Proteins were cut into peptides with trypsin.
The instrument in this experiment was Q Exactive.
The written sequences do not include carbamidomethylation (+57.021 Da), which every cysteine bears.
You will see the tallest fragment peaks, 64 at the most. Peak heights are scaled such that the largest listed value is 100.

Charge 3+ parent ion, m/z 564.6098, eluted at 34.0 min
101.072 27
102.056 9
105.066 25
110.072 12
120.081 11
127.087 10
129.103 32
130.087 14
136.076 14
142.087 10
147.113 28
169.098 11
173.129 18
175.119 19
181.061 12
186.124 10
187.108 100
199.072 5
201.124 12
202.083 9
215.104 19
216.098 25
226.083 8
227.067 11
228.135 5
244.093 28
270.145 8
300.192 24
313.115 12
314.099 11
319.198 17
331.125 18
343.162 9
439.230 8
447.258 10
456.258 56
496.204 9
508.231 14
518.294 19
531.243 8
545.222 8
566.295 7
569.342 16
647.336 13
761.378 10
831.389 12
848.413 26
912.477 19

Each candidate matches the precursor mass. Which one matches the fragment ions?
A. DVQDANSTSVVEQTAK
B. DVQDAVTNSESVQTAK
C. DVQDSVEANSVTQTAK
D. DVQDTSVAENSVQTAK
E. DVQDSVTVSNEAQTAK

Answer: E

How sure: 0.99
Marked peaks: [(147.11, "y1"), (319.20, "y3"), (447.26, "y4"), (518.29, "y5"), (647.34, "y6"), (761.38, "y7"), (848.41, "y8"), (215.10, "b2"), (343.16, "b3"), (545.22, "b5"), (129.10, "y1-H2O"), (130.09, "y1-NH3"), (201.12, "y2-NH3"), (831.39, "y8-NH3"), (187.11, "a2"), (300.19, "int VTV"), (313.12, "int QDS-H2O"), (331.13, "int QDS"), (101.07, "imm. Q"), (102.06, "imm. E")]